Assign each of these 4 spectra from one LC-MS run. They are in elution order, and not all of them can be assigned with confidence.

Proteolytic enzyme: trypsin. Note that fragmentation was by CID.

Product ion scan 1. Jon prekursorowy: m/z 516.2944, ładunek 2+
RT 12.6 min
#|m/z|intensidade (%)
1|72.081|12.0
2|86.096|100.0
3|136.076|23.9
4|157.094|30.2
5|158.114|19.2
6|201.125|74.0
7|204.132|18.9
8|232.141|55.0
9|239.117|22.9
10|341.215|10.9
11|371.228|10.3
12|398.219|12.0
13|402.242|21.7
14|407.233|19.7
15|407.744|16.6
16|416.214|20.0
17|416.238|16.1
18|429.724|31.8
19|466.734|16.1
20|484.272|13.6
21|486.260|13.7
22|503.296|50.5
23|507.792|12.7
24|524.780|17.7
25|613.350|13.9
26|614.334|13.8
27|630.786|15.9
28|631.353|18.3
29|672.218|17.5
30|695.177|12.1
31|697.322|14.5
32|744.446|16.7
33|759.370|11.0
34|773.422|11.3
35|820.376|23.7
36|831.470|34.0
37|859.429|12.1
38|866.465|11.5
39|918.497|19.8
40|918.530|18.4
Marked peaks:
  232.141 y2 +GR
  402.242 y4 +GI
  503.296 y5 +T
  631.353 y6 +Q
  744.446 y7 +L
  831.470 y8 +S
  416.238 y8++
  918.497 y9 +S
  201.125 b2 +IS
  486.260 y5-NH3
  613.350 y6-H2O
  614.334 y6-NH3
  407.233 y8-H2O++
  507.792 p-NH3++
  416.214 int SSLQ
  86.096 imm(L/I)
Putative peptide: ISSLQTGIGR (high)
Matched intensity: 55% | Neutral mass: 1030.574 Da | Peptide ends: one end was not made by the enzyme

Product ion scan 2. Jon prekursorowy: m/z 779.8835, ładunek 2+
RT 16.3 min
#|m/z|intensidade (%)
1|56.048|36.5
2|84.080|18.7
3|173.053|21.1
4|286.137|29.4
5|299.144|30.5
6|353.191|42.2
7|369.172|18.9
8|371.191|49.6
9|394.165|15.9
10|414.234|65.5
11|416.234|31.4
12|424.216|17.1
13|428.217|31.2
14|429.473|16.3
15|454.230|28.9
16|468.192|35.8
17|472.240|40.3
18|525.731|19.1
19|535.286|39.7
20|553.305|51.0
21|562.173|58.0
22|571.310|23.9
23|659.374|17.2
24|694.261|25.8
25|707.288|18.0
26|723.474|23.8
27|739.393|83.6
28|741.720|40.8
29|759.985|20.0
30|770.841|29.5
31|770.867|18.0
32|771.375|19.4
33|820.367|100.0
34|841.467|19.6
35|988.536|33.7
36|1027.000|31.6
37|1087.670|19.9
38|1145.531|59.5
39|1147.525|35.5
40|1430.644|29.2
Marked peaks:
  468.192 y4
  820.367 y8
  1145.531 y11 +PID
  1430.644 y14 +GEV
  414.234 b4
  739.393 b7 +PID
  770.867 p-H2O++
  771.375 p-NH3++
  286.137 int GEV
  84.080 imm(K-NH3)
Putative peptide: KGEVPIDPPTGMCSK (medium)
Neutral mass: 1557.752 Da

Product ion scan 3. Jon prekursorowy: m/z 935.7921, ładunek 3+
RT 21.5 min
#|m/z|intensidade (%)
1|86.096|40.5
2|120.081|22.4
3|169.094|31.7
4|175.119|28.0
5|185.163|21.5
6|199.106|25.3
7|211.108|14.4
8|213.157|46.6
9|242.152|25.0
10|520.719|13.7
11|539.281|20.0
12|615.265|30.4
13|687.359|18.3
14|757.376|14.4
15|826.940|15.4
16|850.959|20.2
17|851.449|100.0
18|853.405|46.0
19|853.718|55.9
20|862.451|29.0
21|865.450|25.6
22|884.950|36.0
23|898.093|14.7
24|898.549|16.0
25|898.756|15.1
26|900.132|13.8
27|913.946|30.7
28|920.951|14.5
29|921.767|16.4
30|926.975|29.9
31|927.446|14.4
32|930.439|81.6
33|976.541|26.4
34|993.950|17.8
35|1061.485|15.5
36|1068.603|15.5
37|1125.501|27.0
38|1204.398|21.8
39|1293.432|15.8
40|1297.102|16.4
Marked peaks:
  175.119 y1 +R
  1061.485 y17++
  1125.501 y18++ +Q
  1297.102 y21++ +ETL
  898.093 y22+++ +V
  213.157 b2 +IV
  185.163 a2
  86.096 imm(L/I)
  120.081 imm(F)
Putative peptide: IVETLQHIVLNNQQDFHDDVSYR + a sodium ion in place of a proton (+21.982 Da) (site open) (very low)
Neutral mass: 2804.354 Da

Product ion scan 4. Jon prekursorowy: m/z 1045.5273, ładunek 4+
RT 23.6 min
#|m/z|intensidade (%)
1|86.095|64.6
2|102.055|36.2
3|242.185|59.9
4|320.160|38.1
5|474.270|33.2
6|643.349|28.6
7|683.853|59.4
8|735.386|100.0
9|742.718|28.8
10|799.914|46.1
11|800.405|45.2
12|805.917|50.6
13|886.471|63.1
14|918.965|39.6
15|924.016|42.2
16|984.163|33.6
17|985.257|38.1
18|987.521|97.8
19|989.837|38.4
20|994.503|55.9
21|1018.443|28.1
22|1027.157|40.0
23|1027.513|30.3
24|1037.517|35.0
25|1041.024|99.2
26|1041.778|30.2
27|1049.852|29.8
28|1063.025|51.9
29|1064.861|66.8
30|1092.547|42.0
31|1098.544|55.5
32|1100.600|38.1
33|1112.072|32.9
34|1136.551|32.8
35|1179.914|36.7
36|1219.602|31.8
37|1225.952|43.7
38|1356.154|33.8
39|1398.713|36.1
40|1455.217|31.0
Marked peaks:
  474.270 y4
  886.471 y9
  987.521 y10 +T
  1100.600 y11 +I
  683.853 y13++ +HE
  805.917 y15++ +PF
  1112.072 y20++
  242.185 b2 +IK
  643.349 b5 +YTH
  1398.713 b12
  735.386 b13++ +A
  799.914 b14++ +E
  1041.024 p-NH3++++
  86.095 imm(L/I)
  102.055 imm(E)
Putative peptide: IKYTHNEAVITQAEVEEVHQFTPFHEITGGNAIVEAR at M+1 (medium); else IKYTHNEAVITQAEVEEVHQ[+0.9840]FTPFHEITGGNAIVEAR (very low)
The extra dalton could be deamidation or an isotope peak.
Neutral mass: 4178.080 Da (M+1 peak)